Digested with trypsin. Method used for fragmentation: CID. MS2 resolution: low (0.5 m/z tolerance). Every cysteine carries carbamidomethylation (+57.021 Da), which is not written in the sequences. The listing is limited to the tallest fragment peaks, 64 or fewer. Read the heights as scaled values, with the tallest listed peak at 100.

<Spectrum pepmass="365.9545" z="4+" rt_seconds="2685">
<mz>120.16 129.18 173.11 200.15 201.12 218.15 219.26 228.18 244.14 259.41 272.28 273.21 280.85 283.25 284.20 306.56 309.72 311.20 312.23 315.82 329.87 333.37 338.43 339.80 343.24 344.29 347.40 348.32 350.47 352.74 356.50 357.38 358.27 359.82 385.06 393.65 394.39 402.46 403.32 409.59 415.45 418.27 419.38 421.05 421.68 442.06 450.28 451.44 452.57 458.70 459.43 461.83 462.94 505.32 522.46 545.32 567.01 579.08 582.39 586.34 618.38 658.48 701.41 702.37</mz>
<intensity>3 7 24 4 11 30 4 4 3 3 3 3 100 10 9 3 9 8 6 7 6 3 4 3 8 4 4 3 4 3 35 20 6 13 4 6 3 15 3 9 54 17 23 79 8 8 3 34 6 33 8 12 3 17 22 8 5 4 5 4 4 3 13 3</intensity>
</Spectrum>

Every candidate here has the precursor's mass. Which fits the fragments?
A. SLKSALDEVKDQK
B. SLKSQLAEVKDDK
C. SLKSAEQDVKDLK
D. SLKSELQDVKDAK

It's D: SLKSELQDVKDAK.

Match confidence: 99%
Ions assigned:
m/z 173.11: a2
m/z 201.12: b2
m/z 218.15: y2
m/z 280.85: y5++
m/z 311.20: b3-H2O
m/z 402.46: y7++
m/z 415.45: b11+++
m/z 421.05: y11+++
m/z 451.44: b8++
m/z 458.70: y8++ or y12+++
m/z 545.32: b5